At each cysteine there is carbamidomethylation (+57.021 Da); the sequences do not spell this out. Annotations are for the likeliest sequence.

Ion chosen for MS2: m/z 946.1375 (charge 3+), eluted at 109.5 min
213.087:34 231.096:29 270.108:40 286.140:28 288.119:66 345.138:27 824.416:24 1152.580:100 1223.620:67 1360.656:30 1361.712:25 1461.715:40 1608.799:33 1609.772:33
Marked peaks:
* 1152.580 = y12+
* 1223.620 = y13+
* 288.119 = internal-GET
* 270.108 = internal-GET-H2O
* 1461.715 = y15+
* 213.087 = internal-ET-H2O
* 1608.799 = y16+
* 1360.656 = y14+
* 231.096 = internal-ET
* 286.140 = b3+
* 345.138 = internal-GETG
* 824.416 = y8+
Call: VGETGADTEIAAIFTHASGALSTSISSSR (90%)
Formula: C119H194N34O46 | Calculated mass: 2835.3886 Da | Precursor error: +0.7 ppm | Share of listed intensity explained: 90% | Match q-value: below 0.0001 | Observed mass: 2835.391 Da | Stretches of unproven order: V1-E3, T4-I13, S18-L21, S22-R29

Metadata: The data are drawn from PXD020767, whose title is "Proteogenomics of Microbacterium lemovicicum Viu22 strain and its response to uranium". Sample from Microbacterium sp. LEw-1055. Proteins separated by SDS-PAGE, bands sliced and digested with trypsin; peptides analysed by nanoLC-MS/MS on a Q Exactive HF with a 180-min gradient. Conditions of this sample: strain: Viu22. The protease here was trypsin. Measured on Q Exactive HF.